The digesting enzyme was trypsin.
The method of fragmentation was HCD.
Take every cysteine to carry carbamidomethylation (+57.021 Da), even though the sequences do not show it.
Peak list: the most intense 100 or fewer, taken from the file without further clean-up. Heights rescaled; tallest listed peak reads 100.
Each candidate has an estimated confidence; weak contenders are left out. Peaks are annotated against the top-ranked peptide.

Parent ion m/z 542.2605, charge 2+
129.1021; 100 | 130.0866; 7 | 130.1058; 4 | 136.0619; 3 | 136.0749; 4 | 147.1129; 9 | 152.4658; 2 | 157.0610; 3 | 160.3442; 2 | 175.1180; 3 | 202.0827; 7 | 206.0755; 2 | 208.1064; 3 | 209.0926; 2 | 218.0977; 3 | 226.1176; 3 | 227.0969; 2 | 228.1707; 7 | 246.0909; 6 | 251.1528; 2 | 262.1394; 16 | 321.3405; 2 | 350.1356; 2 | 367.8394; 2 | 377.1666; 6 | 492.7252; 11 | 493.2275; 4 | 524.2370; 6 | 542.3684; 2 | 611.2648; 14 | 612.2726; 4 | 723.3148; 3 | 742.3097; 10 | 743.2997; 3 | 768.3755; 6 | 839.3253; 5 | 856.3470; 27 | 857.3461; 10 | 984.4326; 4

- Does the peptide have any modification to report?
  Nope.

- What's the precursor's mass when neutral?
  Mass (neutral) 1082.506 Da, computed as (m/z − 1.00728) × 2.

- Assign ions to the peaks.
  129.10 y1-H2O+, 856.35 y7+, 262.14 y2+, 611.26 y5+, 492.73 y8++, 742.31 y6+, 857.35 y7+ M+1, 147.11 y1+, 130.09 y1-NH3+, 228.17 b2+, 524.24 y4+, 377.17 y3+, 246.09 int. NM, 839.33 y7-NH3+, 130.11 y1-H2O+ M+1, 612.27 y5+ M+1, 984.43 y8+, 493.23 y8++ M+1, 218.10 int. NM-CO, 350.14 int. SFD

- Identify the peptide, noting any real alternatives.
  VKNMSFDDK
Match confidence: 0.99

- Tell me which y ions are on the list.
  y1, y2, y3, y4, y5, y6, y7 and y8.

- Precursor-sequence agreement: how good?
  Error in ppm: -0.2 (calculated m/z 542.2606).

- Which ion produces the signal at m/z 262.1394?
  m/z 262.1394 is labelled y2+, which refers to the last 2 residues (DK), charge 1+.

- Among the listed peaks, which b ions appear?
  b2.